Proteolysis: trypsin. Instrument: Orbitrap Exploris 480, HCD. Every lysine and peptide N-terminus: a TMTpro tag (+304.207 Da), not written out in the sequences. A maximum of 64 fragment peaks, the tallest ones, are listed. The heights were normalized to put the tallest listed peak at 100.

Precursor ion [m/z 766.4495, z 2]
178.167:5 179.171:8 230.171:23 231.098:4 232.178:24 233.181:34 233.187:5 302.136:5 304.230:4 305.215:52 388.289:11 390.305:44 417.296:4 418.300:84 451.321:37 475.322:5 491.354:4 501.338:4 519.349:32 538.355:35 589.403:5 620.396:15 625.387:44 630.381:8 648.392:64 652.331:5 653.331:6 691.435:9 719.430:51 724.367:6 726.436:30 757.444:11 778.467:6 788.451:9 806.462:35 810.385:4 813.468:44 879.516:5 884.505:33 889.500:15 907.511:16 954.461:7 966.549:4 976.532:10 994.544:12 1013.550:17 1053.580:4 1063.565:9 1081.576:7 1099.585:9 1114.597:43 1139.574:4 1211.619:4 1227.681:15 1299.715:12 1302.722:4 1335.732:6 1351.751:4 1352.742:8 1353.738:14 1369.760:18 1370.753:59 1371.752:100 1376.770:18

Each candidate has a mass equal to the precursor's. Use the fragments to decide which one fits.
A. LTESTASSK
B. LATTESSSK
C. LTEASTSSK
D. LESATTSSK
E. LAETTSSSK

Option C, LTEASTSSK.

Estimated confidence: 99%
Marked peaks: 231.098 -> internal TE | 302.136 -> internal TEA | 305.215 -> tag ion | 390.305 -> a_1 | 418.300 -> b_1 | 451.321 -> y_1 | 491.354 -> a_2 | 501.338 -> b_2-H2O | 519.349 -> b_2 | 538.355 -> y_2 | 620.396 -> a_3 | 625.387 -> y_3 | 630.381 -> b_3-H2O | 648.392 -> b_3 | 691.435 -> a_4 | 719.430 -> b_4 | 726.436 -> y_4 | 757.444 -> prec-H2O²⁺ | 778.467 -> a_5 | 788.451 -> b_5-H2O | 806.462 -> b_5 | 813.468 -> y_5 | 879.516 -> a_6 | 884.505 -> y_6 | 889.500 -> b_6-H2O | 907.511 -> b_6 | 966.549 -> a_7 | 976.532 -> b_7-H2O | 994.544 -> b_7 | 1013.550 -> y_7 | 1053.580 -> a_8 | 1063.565 -> b_8-H2O | 1081.576 -> b_8 | 1114.597 -> y_8